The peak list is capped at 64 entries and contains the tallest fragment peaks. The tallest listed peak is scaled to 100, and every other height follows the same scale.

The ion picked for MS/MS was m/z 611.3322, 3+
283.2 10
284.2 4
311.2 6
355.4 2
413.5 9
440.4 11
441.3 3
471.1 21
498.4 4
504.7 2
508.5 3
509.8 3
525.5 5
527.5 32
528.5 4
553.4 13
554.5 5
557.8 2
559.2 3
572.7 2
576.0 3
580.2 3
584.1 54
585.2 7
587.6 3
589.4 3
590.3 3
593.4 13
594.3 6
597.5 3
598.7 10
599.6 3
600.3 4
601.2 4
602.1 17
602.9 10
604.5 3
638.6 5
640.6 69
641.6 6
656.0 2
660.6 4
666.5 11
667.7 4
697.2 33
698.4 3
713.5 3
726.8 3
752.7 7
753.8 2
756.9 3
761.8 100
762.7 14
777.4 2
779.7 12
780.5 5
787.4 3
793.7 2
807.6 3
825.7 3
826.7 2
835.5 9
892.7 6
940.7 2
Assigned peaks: 597.5 is y5, 413.5 is y7++ +PM, 471.1 is y8++ +D, 527.5 is y9++ +I, 584.1 is y10++ +L, 640.6 is y11++ +I, 697.2 is y12++ +I, 761.8 is y13++ +E, 835.5 is y14++ +F, 311.2 is b2 +YF, 440.4 is b3 +E, 553.4 is b4 +I, 666.5 is b5 +I, 779.7 is b6 +L, 892.7 is b7 +I, 283.2 is a2, 441.3 is b3 iso1, 554.5 is b4 iso1, 667.7 is b5 iso1, 780.5 is b6 iso1
Ranked matches:
1. YFEIILIDPMHTAIR - 0.99
Precursor error: +2.5 ppm | Matched intensity: 68% | Backbone bonds with an ion: 9 of 14 | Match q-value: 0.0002

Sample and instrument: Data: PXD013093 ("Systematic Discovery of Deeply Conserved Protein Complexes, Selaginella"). The sample was sourced from Selaginella moellendorffii. The sample: run type: fraction series; material: green tissue; extract: native protein extract, size exclusion chromatography; fraction: SEC fraction 04. The enzyme used for digestion was trypsin. Run on Orbitrap Fusion Lumos. Fragment m/z values are accurate only to about 0.5.